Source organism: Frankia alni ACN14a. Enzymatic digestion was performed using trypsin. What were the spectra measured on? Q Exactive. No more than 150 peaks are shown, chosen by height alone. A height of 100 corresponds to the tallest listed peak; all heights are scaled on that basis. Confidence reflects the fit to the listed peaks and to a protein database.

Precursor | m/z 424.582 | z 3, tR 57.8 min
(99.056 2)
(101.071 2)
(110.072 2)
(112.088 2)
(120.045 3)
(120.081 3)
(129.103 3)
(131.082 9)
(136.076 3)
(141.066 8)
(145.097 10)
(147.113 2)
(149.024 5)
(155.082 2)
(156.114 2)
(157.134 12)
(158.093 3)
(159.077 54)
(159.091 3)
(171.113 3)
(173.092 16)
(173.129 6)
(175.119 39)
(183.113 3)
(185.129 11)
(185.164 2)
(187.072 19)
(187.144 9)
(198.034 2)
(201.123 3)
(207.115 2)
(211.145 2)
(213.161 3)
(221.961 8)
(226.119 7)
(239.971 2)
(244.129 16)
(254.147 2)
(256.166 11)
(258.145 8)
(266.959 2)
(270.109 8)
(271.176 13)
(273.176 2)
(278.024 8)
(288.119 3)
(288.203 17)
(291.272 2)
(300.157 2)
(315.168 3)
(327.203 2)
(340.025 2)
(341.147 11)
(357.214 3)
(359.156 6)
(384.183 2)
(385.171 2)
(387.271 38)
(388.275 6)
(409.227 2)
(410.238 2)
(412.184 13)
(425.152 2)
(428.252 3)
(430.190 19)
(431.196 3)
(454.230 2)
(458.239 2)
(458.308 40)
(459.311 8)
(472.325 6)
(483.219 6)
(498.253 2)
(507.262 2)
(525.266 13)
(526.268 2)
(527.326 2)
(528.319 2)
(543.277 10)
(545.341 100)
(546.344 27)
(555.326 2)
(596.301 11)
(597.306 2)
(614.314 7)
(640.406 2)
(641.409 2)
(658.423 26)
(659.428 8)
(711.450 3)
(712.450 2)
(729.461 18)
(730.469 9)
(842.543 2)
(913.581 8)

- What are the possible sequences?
    DATAALALSAVLR (99%)

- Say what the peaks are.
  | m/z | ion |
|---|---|
| 545.341 | y5 |
| 159.077 | a2 |
| 458.308 | y4 |
| 175.119 | y1 |
| 387.271 | y3 |
| 546.344 | y5 13C |
| 658.423 | y6 |
| 430.190 | b5 |
| 187.072 | b2 |
| 729.461 | y7 |
| 288.203 | y2 |
| 173.092 | internal AT |
| 244.129 | internal ATA |
| 412.184 | b5-H2O |
| 525.266 | b6-H2O |
| 271.176 | y2-NH3 |
| 157.134 | internal AL-CO |
| 341.147 | b4-H2O |
| 596.301 | b7-H2O |
| 185.129 | internal AL |
| 256.166 | internal AAL |
| 543.277 | b6 |
| 145.097 | internal AT-CO |
| 730.469 | y7 13C |
| 659.428 | y6 13C |
| 459.311 | y4 13C |
| 258.145 | internal SAV |
| 270.109 | b3-H2O |
| 913.581 | y9 |
| 614.314 | b7 |
| 226.119 | internal ATA-H2O |
| 359.156 | b4 |
| 388.275 | y3 13C |
| 173.129 | internal LS-CO |
| 711.450 | y7-H2O |
| 431.196 | b5 13C |
| 171.113 | internal AV |
| 288.119 | b3 |
| 315.168 | internal ATAA |
| 158.093 | y1-NH3 |
| 183.113 | internal LS-H2O |
| 357.214 | internal TAAL |
| 213.161 | internal VL |
| 201.123 | internal LS |
| 327.203 | internal AALA |
| 185.164 | internal VL-CO |
| 597.306 | b7-H2O 13C |
| 527.326 | y5-H2O |
| 155.082 | internal AT-H2O |
| 273.176 | y5++ |
| 526.268 | b6-H2O 13C |
| 842.543 | y8 |
| 528.319 | y5-NH3 |
| 712.450 | y7-H2O 13C |
| 112.088 | imm R-NH3 |

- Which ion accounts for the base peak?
  The peak at m/z 545.341 comes from y5, that is, the last 5 residues (SAVLR), charge 1+.

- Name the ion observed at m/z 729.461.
  The signal at m/z 729.461 is annotated y7: the last 7 residues (ALSAVLR), charge 1+.